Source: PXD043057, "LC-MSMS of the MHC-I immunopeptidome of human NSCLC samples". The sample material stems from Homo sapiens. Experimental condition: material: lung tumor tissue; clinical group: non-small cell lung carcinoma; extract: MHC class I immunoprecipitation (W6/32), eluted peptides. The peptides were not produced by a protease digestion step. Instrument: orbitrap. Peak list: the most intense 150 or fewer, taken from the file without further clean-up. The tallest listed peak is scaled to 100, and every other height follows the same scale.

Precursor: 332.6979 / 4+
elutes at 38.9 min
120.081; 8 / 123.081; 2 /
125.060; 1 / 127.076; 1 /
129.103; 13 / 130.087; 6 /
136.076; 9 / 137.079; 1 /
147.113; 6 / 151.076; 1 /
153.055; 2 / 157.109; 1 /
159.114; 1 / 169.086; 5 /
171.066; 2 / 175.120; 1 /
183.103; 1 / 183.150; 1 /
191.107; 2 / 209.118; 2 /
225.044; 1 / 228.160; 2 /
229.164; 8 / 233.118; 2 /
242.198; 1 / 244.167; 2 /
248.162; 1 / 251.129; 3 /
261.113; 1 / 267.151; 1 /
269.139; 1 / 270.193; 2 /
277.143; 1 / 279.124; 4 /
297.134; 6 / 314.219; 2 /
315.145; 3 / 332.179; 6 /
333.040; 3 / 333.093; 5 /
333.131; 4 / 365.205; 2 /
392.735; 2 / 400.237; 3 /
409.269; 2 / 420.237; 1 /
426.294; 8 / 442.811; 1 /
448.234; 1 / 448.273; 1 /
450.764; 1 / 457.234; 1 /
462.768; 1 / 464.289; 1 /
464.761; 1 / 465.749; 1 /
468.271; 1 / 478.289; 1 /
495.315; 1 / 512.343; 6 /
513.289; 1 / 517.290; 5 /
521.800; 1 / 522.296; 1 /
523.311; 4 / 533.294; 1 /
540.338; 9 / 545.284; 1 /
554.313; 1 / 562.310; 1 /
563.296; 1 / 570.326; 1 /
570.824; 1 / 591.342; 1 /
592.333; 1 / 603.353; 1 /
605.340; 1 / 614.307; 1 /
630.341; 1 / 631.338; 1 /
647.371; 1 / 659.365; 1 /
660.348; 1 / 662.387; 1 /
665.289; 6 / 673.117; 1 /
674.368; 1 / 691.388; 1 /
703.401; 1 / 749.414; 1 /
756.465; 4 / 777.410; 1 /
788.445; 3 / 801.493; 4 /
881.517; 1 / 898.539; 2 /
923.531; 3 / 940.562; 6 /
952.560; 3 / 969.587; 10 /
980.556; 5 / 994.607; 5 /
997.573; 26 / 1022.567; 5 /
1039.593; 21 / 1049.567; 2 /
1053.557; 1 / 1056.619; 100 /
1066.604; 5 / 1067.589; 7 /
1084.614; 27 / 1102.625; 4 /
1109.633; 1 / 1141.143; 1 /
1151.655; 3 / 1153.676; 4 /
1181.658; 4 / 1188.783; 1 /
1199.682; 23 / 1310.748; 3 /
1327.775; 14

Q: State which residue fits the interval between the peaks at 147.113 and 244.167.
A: The gap comes to 97.054. The residue that fits is proline (P), residue mass 97.053.

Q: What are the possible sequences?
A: RIRNPFRGSPK [secure]

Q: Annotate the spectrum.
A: 120.081 (immonium F); 129.103 (y1-H2O); 130.087 (y1-NH3); 147.113 (y1); 242.198 (a2); 244.167 (y2); 270.193 (b2); 392.735 (b6++); 409.269 (b3-NH3); 426.294 (b3); 448.234 (FRGS internal); 512.343 (a4); 523.311 (b4-NH3); 540.338 (b4); 545.284 (PFRGS internal); 591.342 (b10++); 674.368 (y6-NH3); 691.388 (y6); 788.445 (y7); 923.531 (b7-NH3); 940.562 (b7); 969.587 (a8); 980.556 (b8-NH3); 997.573 (b8); 1056.619 (a9); 1066.604 (b9-H2O); 1067.589 (b9-NH3); 1084.614 (b9); 1153.676 (y10-H2O); 1181.658 (b10); 1327.775 (parent)

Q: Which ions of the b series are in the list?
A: b2, b3, b4, b6, b7, b8, b9 and b10.